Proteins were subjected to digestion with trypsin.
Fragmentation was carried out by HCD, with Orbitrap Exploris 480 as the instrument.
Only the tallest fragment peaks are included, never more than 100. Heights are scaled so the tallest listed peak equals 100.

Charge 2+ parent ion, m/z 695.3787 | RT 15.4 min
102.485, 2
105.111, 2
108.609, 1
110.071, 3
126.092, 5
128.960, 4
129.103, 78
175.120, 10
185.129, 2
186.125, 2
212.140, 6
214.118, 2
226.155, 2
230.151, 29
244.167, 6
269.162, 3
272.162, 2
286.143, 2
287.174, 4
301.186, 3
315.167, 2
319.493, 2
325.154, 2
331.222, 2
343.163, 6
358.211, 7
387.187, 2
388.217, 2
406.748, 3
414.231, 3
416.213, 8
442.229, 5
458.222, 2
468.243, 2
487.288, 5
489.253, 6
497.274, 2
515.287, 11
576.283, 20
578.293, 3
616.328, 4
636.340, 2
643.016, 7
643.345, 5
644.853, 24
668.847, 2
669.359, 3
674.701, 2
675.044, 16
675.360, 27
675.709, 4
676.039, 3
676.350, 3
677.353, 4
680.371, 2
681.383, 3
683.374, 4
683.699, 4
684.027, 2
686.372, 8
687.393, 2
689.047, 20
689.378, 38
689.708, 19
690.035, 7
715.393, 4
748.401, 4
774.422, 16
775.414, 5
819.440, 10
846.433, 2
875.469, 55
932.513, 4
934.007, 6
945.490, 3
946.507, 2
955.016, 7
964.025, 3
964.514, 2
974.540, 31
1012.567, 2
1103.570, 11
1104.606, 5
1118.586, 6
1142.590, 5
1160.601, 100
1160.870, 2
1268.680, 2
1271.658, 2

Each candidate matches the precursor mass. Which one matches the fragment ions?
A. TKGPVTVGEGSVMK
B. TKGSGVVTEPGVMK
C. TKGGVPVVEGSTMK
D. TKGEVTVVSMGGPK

It is D, TKGEVTVVSMGGPK. How many b and y ions match? 5 for A, 5 for B, 5 for C and 18 for D.

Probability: 99%
Fragment assignments: 129.103 = y1-H2O, 186.125 = internal KG, 212.140 = b2-H2O, 226.155 = y2-H2O, 230.151 = b2, 244.167 = y2, 269.162 = b3-H2O, 286.143 = internal GEV, 287.174 = b3, 301.186 = y3, 315.167 = internal KGE, 358.211 = y4, 387.187 = internal GEVT, 388.217 = a4, 416.213 = b4, 487.288 = a5, 489.253 = y5, 497.274 = b5-H2O, 515.287 = b5, 576.283 = y6, 616.328 = b6, 636.340 = y13-NH3++, 644.853 = y13++, 675.360 = y7, 686.372 = precursor-H2O++, 715.393 = b7, 774.422 = y8, 875.469 = y9, 974.540 = y10, 1103.570 = y11, 1142.590 = y12-H2O, 1160.601 = y12, 1271.658 = y13-NH3